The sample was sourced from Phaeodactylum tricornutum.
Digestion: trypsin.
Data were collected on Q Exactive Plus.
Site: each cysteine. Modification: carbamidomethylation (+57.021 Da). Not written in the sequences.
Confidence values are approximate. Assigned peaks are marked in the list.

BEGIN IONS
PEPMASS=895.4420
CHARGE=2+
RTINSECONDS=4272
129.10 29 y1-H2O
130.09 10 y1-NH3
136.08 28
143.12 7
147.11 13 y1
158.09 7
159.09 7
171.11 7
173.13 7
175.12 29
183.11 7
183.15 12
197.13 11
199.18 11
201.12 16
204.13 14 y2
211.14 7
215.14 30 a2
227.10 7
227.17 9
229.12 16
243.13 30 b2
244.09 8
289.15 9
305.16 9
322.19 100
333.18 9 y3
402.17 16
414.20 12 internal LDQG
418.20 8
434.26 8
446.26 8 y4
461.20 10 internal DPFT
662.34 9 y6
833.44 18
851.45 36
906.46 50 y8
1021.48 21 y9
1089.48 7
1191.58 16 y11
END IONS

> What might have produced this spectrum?
ELLDQGIDPFTDIEGK, probability 90%